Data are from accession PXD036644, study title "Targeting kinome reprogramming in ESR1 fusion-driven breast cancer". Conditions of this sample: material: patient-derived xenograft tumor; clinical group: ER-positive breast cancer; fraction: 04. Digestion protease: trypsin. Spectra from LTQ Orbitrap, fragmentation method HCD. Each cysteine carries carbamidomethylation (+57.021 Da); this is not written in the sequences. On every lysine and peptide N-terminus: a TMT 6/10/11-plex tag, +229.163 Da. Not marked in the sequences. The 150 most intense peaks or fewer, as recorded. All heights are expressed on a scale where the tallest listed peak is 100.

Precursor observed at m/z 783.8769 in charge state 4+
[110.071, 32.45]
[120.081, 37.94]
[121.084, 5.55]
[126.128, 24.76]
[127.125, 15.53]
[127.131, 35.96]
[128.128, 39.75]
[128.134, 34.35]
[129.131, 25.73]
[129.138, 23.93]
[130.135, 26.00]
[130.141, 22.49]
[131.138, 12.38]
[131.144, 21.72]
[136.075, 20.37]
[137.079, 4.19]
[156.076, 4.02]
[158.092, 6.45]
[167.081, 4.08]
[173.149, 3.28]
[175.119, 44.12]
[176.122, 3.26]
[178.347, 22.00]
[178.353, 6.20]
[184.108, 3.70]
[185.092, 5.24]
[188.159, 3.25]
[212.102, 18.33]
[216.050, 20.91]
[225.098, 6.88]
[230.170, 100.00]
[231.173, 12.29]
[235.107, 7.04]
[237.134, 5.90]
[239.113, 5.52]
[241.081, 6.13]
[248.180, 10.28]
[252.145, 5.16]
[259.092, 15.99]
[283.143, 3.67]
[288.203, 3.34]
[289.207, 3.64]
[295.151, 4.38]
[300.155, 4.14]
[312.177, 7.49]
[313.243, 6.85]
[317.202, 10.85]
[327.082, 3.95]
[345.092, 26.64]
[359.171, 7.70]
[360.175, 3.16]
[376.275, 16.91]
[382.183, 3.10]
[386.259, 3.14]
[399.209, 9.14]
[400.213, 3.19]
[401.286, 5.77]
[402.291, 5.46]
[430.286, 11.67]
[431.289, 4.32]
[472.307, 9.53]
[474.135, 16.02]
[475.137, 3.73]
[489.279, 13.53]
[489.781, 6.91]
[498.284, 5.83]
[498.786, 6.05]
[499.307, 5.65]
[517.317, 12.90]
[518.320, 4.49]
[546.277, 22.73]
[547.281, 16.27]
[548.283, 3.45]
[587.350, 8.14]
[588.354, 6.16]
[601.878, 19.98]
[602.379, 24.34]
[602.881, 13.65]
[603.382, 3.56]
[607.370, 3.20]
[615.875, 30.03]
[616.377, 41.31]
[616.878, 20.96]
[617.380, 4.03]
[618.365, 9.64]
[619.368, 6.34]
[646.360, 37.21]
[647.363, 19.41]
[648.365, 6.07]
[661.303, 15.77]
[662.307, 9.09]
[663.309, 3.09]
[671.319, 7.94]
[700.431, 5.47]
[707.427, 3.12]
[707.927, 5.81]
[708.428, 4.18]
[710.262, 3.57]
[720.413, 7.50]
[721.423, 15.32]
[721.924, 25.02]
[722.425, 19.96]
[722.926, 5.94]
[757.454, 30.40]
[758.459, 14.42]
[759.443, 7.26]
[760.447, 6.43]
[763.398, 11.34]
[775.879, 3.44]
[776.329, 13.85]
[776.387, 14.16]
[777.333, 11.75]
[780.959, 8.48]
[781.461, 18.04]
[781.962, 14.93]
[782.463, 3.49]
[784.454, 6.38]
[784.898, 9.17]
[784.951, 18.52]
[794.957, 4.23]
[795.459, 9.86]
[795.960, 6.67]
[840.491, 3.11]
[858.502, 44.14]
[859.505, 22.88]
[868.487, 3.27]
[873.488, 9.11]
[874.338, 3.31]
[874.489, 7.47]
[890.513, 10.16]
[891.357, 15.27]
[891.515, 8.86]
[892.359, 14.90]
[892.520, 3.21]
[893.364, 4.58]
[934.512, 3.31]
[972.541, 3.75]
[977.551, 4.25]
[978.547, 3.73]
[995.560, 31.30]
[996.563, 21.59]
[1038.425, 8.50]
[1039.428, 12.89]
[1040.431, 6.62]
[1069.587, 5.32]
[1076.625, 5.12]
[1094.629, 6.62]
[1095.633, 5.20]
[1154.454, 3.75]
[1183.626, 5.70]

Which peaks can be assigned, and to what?
y1 +R 175.119 | y2 +H 312.177 | y3 +S 399.209 | y4 +F 546.277 | y5 +D 661.303 | y6 +D 776.329 | y7 +D 891.357 | y8 +F 1038.425 | b1 +S 317.202 | b2 +L 430.286 | b3 +S 517.317 | b4 +E 646.360 | b5 +I 759.443 | b6 +N 873.488 | b7++ +K 615.875 | b9++ +PN 721.423 | b10++ +F 794.957 | y1-NH3 158.092 | y2-NH3 295.151 | y3-NH3 382.183 | y7-NH3 874.338 | b3-H2O 499.307 | a1 289.207 | a4 618.365 | PNF internal 359.171 | imm(H) 110.071 | imm(F) 120.081 | imm(Y) 136.075 | intact tag 230.170 | reporter 126.128 | reporter 127.125 | reporter 127.131 | reporter 128.128 | reporter 128.134 | reporter 129.131 | reporter 129.138 | reporter 130.135 | reporter 130.141 | reporter 131.138 | reporter 131.144 | imm(F) isotope 121.084 | imm(Y) isotope 137.079 | y1 isotope 176.122 | intact tag isotope 231.173 | PNF internal isotope 360.175 | y3 isotope 400.213 | b2 isotope 431.289 | b3 isotope 518.320 | y4 isotope 547.281 | y4 2nd isotope 548.283 | b7++ isotope 616.377 | b7++ 2nd isotope 616.878 | b7++ 3rd isotope 617.380 | a4 isotope 619.368 | b4 isotope 647.363 | b4 2nd isotope 648.365 | y5 isotope 662.307 | y5 2nd isotope 663.309 | b9++ isotope 721.924 | b9++ 2nd isotope 722.425 | b9++ 3rd isotope 722.926 | b5 isotope 760.447 | y6 isotope 777.333 | b6 isotope 874.489 | y7 isotope 892.359 | y7 2nd isotope 893.364

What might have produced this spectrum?
SLSEINKPNFYNNDFDDDFSHR - high

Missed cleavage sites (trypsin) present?
The peptide contains none.

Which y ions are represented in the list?
y1, y2, y3, y4, y5, y6, y7 and y8.

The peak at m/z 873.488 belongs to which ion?
m/z 873.488 is b6: the first 6 residues (SLSEIN), charge 1+.

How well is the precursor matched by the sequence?
Theoretical m/z 783.8820; mass error -6.6 ppm.